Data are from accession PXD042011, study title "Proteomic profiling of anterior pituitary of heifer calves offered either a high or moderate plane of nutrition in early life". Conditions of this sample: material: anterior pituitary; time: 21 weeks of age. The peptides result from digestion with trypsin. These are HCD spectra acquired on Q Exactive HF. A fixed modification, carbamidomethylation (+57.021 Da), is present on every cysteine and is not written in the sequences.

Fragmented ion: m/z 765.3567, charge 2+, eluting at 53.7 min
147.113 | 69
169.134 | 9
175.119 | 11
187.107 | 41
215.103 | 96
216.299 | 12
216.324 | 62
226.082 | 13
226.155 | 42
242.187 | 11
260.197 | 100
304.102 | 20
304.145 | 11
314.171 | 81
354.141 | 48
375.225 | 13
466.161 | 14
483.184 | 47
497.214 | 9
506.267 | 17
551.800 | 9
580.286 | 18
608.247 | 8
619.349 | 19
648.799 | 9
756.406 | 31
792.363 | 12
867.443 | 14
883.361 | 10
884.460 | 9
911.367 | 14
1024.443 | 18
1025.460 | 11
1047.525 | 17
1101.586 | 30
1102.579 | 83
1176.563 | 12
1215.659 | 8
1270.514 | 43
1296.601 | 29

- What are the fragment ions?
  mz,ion
147.113,y1+
260.197,y2+
375.225,y3+
506.267,y4+
619.349,y5+
756.406,y6+
884.460,y7+
1047.525,y8+
1176.563,y9+
226.082,b2+
354.141,b3+
483.184,b4+
911.367,b7+
1024.443,b8+
1270.514,b10+
242.187,y2-H2O+
867.443,y7-NH3+
466.161,b4-NH3+
497.214,int(HLMD)

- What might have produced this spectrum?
  (pyro)-QNQEYQHLMDIK
Confidence: high, 99%

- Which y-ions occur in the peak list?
  y1, y2, y3, y4, y5, y6, y7, y8 and y9.